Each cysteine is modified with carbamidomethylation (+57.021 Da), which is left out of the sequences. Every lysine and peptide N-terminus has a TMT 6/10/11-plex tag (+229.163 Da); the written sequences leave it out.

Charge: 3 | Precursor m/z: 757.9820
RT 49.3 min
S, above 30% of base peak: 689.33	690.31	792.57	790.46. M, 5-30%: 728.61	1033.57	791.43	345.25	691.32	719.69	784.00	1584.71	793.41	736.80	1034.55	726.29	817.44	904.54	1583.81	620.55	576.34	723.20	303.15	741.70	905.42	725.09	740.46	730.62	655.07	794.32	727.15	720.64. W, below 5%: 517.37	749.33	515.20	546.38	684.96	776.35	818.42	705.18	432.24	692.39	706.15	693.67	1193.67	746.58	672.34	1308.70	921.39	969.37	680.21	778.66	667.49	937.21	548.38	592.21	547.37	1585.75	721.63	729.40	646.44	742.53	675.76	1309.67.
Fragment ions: 303.15 = y2, 432.24 = y3, 592.21 = y4, 689.33 = y5, 345.25 = y5(2+), 817.44 = y7, 684.96 = y11(2+), 576.34 = b3, 790.46 = b5, 904.54 = b6, 1033.57 = b7, 1193.67 = b8, 1308.70 = b9, 655.07 = b9(2+), 728.61 = b10(2+), 1583.81 = b12, 792.57 = b12(2+), 672.34 = y5-NH3, 675.76 = y11-H2O(2+), 719.69 = b10-H2O(2+), 548.38 = a3, 690.31 = y5 13C, 818.42 = y7 13C, 1034.55 = b7 13C, 1309.67 = b9 13C
First choice: SCVDVNECDM(+15.99)GAPCEQR
Conf.: 0.99
Mods: oxidation on M10 | Formula: C84[13C]4H143N26[15N]O35S4 | Calculated mass: 2270.9227 Da | Precursor error: +0.6 ppm | Explained intensity: 64% | Backbone bonds with an ion: 11 of 16 | From protein: EGF-containing fibulin-like extracellular matrix protein 2 (Efemp2, Q9WVJ9) | Order not shown by the fragments: S1-V3, D4-V5, G11-A12, Q16-R17

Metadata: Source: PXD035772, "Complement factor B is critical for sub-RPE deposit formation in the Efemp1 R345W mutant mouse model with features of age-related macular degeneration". The sample material stems from Mus musculus. Cleaved with trypsin. Peptides were fragmented with CID and the spectra were recorded on Orbitrap Fusion Lumos. Expect fragment mass errors of up to 0.5 m/z.